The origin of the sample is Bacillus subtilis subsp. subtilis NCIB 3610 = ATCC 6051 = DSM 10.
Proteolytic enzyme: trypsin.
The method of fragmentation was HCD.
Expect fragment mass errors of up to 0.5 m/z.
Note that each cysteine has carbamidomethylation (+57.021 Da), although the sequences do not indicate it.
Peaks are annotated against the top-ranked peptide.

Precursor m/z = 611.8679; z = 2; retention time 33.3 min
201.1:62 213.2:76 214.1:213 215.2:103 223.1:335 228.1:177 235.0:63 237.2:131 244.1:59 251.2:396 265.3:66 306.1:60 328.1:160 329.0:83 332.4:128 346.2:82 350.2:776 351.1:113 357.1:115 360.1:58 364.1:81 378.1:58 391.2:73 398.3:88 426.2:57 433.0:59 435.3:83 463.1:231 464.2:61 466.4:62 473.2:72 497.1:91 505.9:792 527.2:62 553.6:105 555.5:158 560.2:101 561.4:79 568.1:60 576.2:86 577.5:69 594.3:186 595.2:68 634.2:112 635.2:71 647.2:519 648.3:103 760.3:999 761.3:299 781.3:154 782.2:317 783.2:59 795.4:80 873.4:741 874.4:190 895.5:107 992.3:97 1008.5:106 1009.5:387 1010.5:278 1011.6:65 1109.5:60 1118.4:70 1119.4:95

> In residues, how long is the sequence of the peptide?
It has 11 residues.

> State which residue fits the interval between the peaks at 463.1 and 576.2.
The residue matching the gap of 113.1 is leucine or isoleucine (L/I), residue mass 113.1.

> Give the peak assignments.
473.2 = y4; 560.2 = y5 +S; 647.2 = y6 +S; 760.3 = y7 +L; 873.4 = y8 +L; 1010.5 = y9 +H; 505.9 = y9²⁺; 1109.5 = y10 +V; 555.5 = y10²⁺; 213.2 = b2 +IV; 350.2 = b3 +H; 463.1 = b4 +L; 576.2 = b5 +L; 332.4 = b6²⁺ +S; 435.3 = a4; 351.1 = b3 M+1; 464.2 = b4 M+1; 648.3 = y6 M+1; 761.3 = y7 M+1; 874.4 = y8 M+1; 1011.6 = y9 M+1

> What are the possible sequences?
IVHLLSSGQLR
Assignment confidence: 99%

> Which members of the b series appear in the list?
b2, b3, b4, b5 and b6.

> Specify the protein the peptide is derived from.
Uncharacterized HTH-type transcriptional regulator YcbG (ycbG, P42239), residues 26 to 36.

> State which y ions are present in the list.
y4, y5, y6, y7, y8, y9 and y10.